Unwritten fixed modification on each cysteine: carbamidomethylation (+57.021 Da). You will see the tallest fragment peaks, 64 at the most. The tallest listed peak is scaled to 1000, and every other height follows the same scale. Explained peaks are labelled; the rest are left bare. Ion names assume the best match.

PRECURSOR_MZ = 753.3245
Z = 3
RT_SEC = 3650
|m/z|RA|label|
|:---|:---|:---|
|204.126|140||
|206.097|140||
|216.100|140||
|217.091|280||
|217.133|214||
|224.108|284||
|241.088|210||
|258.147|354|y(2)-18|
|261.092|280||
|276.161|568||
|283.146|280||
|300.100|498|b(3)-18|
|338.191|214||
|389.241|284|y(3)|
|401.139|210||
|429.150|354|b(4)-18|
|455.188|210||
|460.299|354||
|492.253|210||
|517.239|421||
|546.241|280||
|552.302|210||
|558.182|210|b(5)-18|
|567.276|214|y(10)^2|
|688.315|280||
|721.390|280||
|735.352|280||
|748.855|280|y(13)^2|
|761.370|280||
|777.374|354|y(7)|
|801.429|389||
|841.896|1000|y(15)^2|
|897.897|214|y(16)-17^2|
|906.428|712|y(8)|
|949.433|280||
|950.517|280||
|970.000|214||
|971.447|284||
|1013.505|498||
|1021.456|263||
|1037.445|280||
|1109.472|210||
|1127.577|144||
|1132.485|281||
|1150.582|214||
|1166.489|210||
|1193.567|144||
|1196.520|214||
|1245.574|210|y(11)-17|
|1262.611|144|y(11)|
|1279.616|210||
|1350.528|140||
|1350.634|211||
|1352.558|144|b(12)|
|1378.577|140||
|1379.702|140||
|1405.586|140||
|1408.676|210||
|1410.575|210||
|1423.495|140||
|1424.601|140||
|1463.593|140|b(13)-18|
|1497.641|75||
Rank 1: EGMEEGEFSEAREDMAALEK 90%
Mods: none; Error: +0.1 ppm; Matched intensity: 31%; Bond coverage: 7 of 19; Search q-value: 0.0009; Neutral mass: 2256.952 Da

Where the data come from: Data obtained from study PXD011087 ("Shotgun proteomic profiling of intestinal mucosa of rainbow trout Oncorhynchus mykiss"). The sample was taken from Oncorhynchus mykiss. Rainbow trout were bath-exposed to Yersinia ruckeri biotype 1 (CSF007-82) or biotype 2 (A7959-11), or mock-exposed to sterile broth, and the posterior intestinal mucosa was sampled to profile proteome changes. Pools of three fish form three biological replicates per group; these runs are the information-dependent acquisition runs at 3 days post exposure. Posterior intestinal mucosa scraped, pooled from 3 fish, lysed in urea/thiourea/CHAPS buffer, FASP digestion with trypsin/Lys-C, iRT peptides spiked; microflow C18 LC on TripleTOF 5600+, information-dependent acquisition (Top-40) for library, SWATH for quantification. Sample details: material: posterior intestinal mucosa; treatment: Yersinia ruckeri biotype 2 (A7959-11) bath exposure; time: 3 days post exposure; extract: FASP tryptic digest. The peptides result from digestion with trypsin. The instrument in this experiment was TripleTOF 5600.